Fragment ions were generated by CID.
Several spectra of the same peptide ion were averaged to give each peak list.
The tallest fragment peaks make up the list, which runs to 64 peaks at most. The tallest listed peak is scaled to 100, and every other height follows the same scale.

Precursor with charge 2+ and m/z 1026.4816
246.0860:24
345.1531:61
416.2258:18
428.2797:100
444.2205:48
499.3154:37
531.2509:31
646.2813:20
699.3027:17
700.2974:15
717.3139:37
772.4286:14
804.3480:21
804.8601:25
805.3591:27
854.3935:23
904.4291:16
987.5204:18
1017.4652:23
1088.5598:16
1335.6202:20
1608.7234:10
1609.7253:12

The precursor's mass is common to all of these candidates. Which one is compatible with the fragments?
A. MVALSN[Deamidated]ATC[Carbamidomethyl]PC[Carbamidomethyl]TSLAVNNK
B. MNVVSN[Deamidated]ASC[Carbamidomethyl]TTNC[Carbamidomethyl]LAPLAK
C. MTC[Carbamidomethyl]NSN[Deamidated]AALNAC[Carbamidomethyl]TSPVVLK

(B)
The b and y ions that match come to 0 for A, 16 for B and 1 for C.

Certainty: confident
Assigned peaks:
246.0860 → b2
345.1531 → b3
416.2258 → a4
428.2797 → y4
444.2205 → b4
499.3154 → y5
531.2509 → b5
646.2813 → b6
699.3027 → b7-H2O
700.2974 → b7-H2O M+1
717.3139 → b7
772.4286 → y7
804.3480 → b8
804.8601 → y15 2+
805.3591 → y15 2+ M+1
854.3935 → y16 2+
987.5204 → y9
1017.4652 → precursor-H2O 2+
1088.5598 → y10
1335.6202 → y12
1608.7234 → y15
1609.7253 → y15 M+1